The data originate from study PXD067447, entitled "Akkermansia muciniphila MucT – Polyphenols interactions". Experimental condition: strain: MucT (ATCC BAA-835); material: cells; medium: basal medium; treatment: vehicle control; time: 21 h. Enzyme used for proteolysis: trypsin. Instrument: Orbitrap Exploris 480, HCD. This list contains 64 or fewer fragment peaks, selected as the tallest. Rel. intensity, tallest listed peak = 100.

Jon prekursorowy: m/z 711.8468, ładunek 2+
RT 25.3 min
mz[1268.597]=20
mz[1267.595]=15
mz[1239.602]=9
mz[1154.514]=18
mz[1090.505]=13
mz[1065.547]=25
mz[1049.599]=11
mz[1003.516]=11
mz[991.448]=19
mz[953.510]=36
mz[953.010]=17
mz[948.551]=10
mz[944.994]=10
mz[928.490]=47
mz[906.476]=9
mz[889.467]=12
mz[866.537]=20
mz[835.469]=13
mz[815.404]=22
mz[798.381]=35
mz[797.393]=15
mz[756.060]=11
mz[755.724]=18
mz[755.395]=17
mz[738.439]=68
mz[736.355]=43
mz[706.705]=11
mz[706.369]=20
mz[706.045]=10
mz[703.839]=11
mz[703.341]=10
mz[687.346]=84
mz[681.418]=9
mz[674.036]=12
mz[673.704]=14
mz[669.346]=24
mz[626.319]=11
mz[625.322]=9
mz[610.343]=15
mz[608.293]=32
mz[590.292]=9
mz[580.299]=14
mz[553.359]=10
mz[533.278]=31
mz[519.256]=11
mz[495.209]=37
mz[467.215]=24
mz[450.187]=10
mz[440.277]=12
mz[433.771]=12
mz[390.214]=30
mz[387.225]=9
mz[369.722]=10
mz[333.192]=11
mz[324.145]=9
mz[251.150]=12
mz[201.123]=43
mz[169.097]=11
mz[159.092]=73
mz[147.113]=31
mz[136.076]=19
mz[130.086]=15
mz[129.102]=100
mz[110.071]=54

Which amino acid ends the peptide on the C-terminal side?
K, that is, lysine.

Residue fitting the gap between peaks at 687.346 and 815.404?
Subtraction gives 128.058, which matches the residue mass of glutamine (Q) (128.059).

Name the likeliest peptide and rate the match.
GNWHLQPAEGWK (0.99)

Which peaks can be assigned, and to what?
{"129.102": "y1-H2O+", "687.346": "y6+", "159.092": "Imm-W", "110.071": "Imm-H", "928.490": "y8+", "736.355": "b6+", "495.209": "b4+", "798.381": "y7-NH3+", "608.293": "b5+", "533.278": "y9++", "147.113": "y1+", "390.214": "y3+", "1065.547": "y9+", "467.215": "a4+", "815.404": "y7+", "130.086": "y1-NH3+", "797.393": "y7-H2O+", "580.299": "a5+", "1090.505": "b10+", "251.150": "internal-HL", "519.256": "y4+", "626.319": "y10++", "333.192": "y2+", "169.097": "internal-PA", "703.839": "parent-NH3++ isotope", "703.341": "parent-NH3++", "324.145": "internal-WH", "590.292": "y5+"}

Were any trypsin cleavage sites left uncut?
Missed cleavages: none.

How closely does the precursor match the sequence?
m/z calculated: 711.8493. Resulting error: -3.5 ppm.

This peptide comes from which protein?
ATP-dependent nuclease subunit B-like protein (Amuc_1562, B2ULJ6), residues 606 to 617.